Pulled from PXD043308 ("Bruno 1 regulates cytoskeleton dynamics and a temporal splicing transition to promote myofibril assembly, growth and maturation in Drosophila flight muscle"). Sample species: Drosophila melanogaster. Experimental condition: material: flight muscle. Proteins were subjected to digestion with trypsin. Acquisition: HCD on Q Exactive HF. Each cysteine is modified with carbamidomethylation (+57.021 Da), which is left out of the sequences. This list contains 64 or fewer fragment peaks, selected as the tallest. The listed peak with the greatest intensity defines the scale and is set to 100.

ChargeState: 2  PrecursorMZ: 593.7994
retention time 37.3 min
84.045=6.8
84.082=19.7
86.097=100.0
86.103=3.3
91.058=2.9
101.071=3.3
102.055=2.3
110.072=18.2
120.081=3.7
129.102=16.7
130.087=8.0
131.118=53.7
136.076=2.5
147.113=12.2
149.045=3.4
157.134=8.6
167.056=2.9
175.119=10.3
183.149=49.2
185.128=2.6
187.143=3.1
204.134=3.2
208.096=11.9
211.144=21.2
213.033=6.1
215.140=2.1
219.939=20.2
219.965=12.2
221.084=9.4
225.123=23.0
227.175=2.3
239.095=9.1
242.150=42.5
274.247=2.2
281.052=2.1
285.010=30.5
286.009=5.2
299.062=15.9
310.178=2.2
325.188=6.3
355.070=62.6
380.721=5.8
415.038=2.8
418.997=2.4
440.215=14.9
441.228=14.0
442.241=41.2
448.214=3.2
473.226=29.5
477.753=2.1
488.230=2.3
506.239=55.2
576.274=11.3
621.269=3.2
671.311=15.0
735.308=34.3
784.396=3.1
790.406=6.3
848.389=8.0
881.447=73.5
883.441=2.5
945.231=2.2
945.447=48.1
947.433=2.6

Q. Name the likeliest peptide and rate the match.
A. {"LQPINDPSM(ox)R": "99%"}

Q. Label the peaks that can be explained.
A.
ion	m/z
imm Q-NH3	84.045
imm L/I	86.097
imm Q	101.071
y(1)+	175.119
b(2)-NH3+	225.123
b(2)+	242.150
internal PIN	325.188
internal PIND	440.215
y(8)-CH4SO++	441.228
y(4)-CH4SO+	442.241
y(8)++	473.226
y(4)-H2O+	488.230
y(4)+	506.239
y(5)+	621.269
y(6)-CH4SO+	671.311
y(6)+	735.308
y(7)-CH4SO+	784.396
y(7)+	848.389
y(8)-CH4SO+	881.447
y(8)+	945.447